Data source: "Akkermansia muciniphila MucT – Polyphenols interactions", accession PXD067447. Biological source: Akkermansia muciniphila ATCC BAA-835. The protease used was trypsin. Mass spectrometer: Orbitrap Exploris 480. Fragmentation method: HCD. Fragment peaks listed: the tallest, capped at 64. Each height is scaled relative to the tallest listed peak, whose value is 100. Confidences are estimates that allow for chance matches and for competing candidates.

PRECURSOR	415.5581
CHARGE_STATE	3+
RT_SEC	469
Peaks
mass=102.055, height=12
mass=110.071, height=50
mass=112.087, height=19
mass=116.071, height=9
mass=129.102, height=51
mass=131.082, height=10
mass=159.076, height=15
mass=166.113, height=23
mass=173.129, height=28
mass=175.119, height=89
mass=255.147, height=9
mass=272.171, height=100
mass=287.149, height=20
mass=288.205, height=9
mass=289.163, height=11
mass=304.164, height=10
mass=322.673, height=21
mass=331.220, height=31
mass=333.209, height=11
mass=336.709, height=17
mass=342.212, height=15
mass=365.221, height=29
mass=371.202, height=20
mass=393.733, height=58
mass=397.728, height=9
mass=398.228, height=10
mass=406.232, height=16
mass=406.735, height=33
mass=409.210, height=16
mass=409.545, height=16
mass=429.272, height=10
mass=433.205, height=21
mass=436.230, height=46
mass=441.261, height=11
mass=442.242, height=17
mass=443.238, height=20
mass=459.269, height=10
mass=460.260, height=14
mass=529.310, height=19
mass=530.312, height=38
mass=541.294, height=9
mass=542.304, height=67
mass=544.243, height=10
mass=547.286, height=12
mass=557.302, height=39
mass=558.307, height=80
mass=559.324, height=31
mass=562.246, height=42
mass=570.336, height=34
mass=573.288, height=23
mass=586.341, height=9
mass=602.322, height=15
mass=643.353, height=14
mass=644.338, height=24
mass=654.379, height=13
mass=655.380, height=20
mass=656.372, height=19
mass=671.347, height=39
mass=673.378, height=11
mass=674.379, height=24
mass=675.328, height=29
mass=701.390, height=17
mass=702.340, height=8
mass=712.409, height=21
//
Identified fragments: y1 = 175.119, y2 = 304.164, y3 = 433.205, y4 = 562.246, y5 = 675.328, y9++ = 573.288, b3 = 371.202, b4 = 442.242, b5 = 570.336, b6++ = 342.212, b7++ = 406.735, y4-H2O = 544.243, b6-H2O++ = 333.209, b7-H2O++ = 397.728, b7-NH3++ = 398.228, immonium E = 102.055, immonium R-NH3 = 112.087
Match: VRDAKLEEER
Confidence: low, 50%
Close rivals: VRDAKIEEER (low, 50%)
The sequence fits with Ile and with Leu.